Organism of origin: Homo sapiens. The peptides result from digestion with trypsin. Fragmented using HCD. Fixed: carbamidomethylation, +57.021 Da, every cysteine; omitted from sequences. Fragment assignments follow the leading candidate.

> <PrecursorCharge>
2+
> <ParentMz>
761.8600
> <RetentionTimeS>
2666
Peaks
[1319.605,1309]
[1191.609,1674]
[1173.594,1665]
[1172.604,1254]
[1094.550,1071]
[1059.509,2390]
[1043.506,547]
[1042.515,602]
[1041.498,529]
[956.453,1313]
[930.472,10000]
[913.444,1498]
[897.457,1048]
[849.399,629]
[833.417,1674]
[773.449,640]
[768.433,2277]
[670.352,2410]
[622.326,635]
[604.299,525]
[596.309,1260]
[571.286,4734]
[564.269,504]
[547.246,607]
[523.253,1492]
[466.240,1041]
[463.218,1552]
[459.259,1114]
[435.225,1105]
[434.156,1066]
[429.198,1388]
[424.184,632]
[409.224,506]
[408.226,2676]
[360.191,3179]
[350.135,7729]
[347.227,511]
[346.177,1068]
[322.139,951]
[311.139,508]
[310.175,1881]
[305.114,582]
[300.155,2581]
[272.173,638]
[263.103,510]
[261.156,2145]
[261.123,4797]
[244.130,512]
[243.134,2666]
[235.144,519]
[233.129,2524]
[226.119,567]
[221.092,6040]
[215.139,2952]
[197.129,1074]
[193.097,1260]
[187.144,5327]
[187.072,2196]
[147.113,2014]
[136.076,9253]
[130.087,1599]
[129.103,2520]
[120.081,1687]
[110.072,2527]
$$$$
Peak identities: 120.081: F immonium, 129.103: y1-H2O, 130.087: y1-NH3, 136.076: Y immonium, 147.113: y1, 187.072: int. GE, 193.097: a2, 215.139: int. EL-CO, 221.092: b2, 233.129: int. PY-CO, 243.134: int. EL, 244.130: y2-NH3, 261.123: int. PY, 261.156: y2, 300.155: int. GEL, 311.139: int. YF, 322.139: a3, 350.135: b3, 360.191: int. PYV, 408.226: y3, 429.198: int. GELE, 435.225: a4, 463.218: b4, 523.253: int. PYVY, 571.286: y4, 670.352: y5, 833.417: y6, 913.444: y7-NH3, 930.472: y7, 1041.498: y8-H2O, 1059.509: y8, 1172.604: y9
Possible sequences:
  YGELEPYVYFNK picked at isotope +1 | 0.90
Molecular formula: C74H100N14O21; Source protein: Sideroflexin-2 (SFXN2, Q96NB2); Taxon: Homo sapiens; Observed mass: 1521.705 Da (M+1 peak)